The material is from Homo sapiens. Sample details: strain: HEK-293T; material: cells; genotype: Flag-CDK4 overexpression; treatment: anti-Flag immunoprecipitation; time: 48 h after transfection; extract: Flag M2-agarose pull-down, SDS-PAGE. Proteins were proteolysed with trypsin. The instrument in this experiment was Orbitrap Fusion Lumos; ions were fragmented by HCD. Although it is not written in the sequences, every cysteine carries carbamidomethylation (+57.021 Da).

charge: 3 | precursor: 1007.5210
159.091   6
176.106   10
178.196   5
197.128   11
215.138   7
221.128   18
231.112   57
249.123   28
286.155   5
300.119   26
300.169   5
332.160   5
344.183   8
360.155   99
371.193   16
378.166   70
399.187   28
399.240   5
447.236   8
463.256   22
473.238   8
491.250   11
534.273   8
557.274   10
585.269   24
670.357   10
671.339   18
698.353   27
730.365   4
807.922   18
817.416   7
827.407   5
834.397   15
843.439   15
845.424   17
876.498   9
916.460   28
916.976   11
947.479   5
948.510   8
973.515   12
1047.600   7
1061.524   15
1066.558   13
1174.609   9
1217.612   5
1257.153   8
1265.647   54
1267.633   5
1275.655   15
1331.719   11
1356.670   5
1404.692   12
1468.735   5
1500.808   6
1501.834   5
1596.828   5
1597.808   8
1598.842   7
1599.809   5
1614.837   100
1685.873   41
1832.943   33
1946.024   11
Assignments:
534.273: y4+
834.397: y6+
947.479: y7+
1061.524: y8+
1174.609: y9+
1275.655: y10+
1404.692: y11+
1614.837: y13+
807.922: y13++
1685.873: y14+
843.439: y14++
1832.943: y15+
916.976: y15++
1946.024: y16+
973.515: y16++
1066.558: y17++
1265.647: y21++
249.123: b2+
378.166: b3+
491.250: b4+
1596.828: y13-H2O+
1597.808: y13-NH3+
231.112: b2-H2O+
360.155: b3-H2O+
473.238: b4-H2O+
1598.842: b14-H2O+
221.128: a2+
463.256: a4+
197.128: int(TL-H2O)
215.138: int(TL)
286.155: int(VW)
300.119: int(PSD)
300.169: int(WL)
344.183: int(TEI)
399.187: int(PSDV)
399.240: int(VWL)
585.269: int(PSDVW)
698.353: int(PSDVWL)
159.091: Imm-W
Leading candidate: FTEIPSDVWLFAPLETLNLYHNCIK - strong
Formula: C142H210N32O39S
Precursor error: +8.5 ppm
Explained intensity: 80%
Cleavages seen: 15 of 24
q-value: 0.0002
Taxon: Homo sapiens